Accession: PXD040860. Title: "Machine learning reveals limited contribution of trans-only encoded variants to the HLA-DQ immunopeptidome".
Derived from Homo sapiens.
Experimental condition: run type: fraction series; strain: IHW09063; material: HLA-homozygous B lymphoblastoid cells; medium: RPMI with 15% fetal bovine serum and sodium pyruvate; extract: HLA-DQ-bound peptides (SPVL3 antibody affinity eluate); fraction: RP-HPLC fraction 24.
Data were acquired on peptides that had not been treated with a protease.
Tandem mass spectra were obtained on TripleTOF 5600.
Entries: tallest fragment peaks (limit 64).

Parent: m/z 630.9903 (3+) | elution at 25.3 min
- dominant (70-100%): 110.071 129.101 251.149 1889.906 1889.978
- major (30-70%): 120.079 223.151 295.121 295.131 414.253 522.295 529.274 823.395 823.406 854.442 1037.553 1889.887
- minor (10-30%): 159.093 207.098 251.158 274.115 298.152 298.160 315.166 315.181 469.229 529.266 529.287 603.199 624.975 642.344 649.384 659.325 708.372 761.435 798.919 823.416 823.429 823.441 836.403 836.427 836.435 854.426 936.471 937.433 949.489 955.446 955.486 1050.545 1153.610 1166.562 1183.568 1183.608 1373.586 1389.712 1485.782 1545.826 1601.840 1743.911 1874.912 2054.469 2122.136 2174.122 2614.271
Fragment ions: Imm-H = 110.071; Imm-F = 120.079; Imm-W = 159.093; a2 = 223.151; b2 = 251.149; y2 = 295.131; internal WKV = 414.253; b8-18^2 = 469.229; y4 = 522.295; internal DWKV = 529.274; parent-18^3 = 624.975; y5 = 708.372; b13^2 = 798.919; y6 = 823.395; b7-18 = 836.403; b7 = 854.426; y7 = 936.471; b8-18 = 937.433; b8 = 955.486; y8 = 1037.553; b9-18 = 1050.545; y9 = 1166.562; b10 = 1183.568; b14 = 1743.911
Peptide: HLKNTMETIDWKVFE
Certainty: almost certain
Formula: C86H131N21O25S | Theoretical neutral mass: 1889.9346 Da | Mass error: +7.7 ppm | Matched intensity: 43% | Cleavages seen: 9 of 14 | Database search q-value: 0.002 | Measured neutral mass: 1889.949 Da